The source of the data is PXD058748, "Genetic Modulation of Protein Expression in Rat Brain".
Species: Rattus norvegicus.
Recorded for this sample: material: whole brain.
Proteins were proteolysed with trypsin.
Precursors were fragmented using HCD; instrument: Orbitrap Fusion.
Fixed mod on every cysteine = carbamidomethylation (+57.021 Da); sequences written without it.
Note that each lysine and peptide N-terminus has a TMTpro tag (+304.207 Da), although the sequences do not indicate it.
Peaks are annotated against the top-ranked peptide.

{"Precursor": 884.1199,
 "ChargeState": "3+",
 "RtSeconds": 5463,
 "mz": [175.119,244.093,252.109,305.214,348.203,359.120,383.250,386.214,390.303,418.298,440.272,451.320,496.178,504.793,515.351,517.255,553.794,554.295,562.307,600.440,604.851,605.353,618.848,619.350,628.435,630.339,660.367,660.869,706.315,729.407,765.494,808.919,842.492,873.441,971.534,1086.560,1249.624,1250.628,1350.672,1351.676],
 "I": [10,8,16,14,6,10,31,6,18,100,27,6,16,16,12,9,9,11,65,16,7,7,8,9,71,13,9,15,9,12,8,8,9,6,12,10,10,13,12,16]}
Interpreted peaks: 175.119 = y1; 418.298 = b1; 515.351 = b2; 628.435 = b3; 765.494 = b4; 383.250 = b4^2+; 440.272 = b5^2+; 504.793 = b6^2+; 562.307 = b7^2+; 618.848 = b8^2+; 517.255 = y4-CH4SO; 630.339 = y5-CH4SO; 729.407 = y6-CH4SO; 842.492 = y7-CH4SO; 971.534 = y8-CH4SO; 1086.560 = y9-CH4SO; 1249.624 = y10-CH4SO; 1350.672 = y11-CH4SO; 553.794 = b7-NH3^2+; 660.367 = b9-H2O^2+; 390.303 = a1; 600.440 = a3; 244.093 = int NE; 252.109 = int HN; 348.203 = int PIH; 359.120 = int NED; 496.178 = int HNED; 706.315 = int PIHNED; 305.214 = tag ion; 554.295 = b7-NH3^2+ iso1; 619.350 = b8^2+ iso1; 1250.628 = y10-CH4SO iso1; 1351.676 = y11-CH4SO iso1
First choice: IPIHNEDITYDELVLM(ox)MQR
Confidence in the match: weak, 55%
Other possibilities: IPIHNEDITYDELVLMM(ox)QR - weak, 45%
Protein match: RCG52996, isoform CRA_a (Tfg, Q6AYR1)